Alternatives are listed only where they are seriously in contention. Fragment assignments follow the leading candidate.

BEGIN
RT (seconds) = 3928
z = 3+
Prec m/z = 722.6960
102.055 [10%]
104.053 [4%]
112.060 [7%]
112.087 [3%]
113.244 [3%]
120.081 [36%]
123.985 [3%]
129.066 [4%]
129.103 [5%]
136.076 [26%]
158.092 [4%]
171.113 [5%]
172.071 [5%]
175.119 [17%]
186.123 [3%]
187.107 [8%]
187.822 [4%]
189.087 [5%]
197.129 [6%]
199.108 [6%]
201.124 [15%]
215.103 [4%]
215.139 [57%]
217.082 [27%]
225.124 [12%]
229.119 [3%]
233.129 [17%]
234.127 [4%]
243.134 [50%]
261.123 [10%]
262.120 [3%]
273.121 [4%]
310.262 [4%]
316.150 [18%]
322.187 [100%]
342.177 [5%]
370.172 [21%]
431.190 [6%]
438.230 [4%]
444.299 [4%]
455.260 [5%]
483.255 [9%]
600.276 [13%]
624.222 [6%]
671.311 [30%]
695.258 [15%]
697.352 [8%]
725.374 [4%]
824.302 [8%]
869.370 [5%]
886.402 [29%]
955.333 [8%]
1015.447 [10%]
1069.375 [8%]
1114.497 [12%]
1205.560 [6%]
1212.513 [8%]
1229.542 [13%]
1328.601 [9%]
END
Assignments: 322.187 [y2+], 215.139 [a2+], 243.134 [b2+], 120.081 [Imm-F], 671.311 [y5+], 886.402 [y7+], 136.076 [Imm-Y], 370.172 [int. PTGN], 175.119 [y1+], 201.124 [int. VE-CO], 1229.542 [y10+], 600.276 [y4+], 1114.497 [y9+], 225.124 [b2-H2O+], 1015.447 [y8+], 102.055 [a1+], 1328.601 [y11+], 483.255 [int. PTGNL], 187.107 [int. VD-CO], 1212.513 [y10-NH3+], 199.108 [int. PT], 172.071 [int. GN], 171.113 [int. PT-CO], 869.370 [y7-NH3+], 725.374 [b7+], 215.103 [int. VD], 158.092 [y1-NH3+], 273.121 [int. TGN], 229.119 [int. VE], 112.087 [Imm-R-NH3]
Best candidate: ELIPTGNLVDVENTAYDFR (confidence 0.99)
Modifications: none
Calculated mass: 2165.0641 Da
Mass error: +1.0 ppm
Backbone bonds with an ion: 11 of 18
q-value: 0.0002
From protein: Aldose 1-epimerase (galM, S6A0Y7)
Location: 237-255
Order taken from the database: E1-L2, I3-N7, N13-T14, Y16-D17

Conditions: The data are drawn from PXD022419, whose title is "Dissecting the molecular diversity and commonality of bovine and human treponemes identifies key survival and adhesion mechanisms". Experimental condition: organism: Treponema pedis; material: cell pellet. Protease used: trypsin. Data acquired on Q Exactive.